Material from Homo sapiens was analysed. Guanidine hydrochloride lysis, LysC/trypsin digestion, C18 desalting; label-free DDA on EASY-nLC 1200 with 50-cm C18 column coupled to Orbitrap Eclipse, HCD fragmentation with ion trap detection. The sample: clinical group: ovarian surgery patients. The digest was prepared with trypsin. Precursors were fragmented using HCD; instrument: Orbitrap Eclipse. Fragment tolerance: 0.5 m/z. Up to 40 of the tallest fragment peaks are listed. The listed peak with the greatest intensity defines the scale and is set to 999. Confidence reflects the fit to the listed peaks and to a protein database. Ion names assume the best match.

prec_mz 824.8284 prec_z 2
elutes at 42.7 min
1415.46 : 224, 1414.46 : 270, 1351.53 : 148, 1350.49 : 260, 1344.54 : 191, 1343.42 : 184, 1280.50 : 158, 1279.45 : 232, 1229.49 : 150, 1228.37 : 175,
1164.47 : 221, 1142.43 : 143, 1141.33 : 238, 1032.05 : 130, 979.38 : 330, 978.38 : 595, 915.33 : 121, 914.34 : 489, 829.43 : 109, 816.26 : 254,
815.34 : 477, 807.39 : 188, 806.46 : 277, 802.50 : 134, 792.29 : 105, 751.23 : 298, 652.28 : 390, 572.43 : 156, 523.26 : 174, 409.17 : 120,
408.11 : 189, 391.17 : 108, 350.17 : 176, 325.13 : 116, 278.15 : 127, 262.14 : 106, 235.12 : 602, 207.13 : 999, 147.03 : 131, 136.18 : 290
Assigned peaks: 147.03 -> y1 +K, 408.11 -> y4 +GGM[Oxidation], 523.26 -> y5 +D, 652.28 -> y6 +E, 815.34 -> y7 +Y, 978.38 -> y8 +Y, 1141.33 -> y9 +Y, 1228.37 -> y10 +S, 1343.42 -> y11 +D, 1414.46 -> y12 +A, 235.12 -> b2 +AY, 391.17 -> y4-NH3, 207.13 -> a2, 278.15 -> a3, 136.18 -> imm. Y, 816.26 -> y7 13C, 979.38 -> y8 13C, 1142.43 -> y9 13C, 1229.49 -> y10 13C, 1344.54 -> y11 13C, 1415.46 -> y12 13C
Possible sequences:
#1 AYADSYYYEDGGM[Oxidation]K (99%)
Mods: oxidation on M13 | Calculated monoisotopic mass: 1647.6399 Da | Precursor error: +1.4 ppm | Matched intensity: 64% | Bond coverage: 10 of 13 | Protein match: Coiled-coil domain-containing protein 50 (CCDC50, Q8IVM0) | Protein positions: 139-152 | Order not shown by the fragments: A1-Y2, G11-M13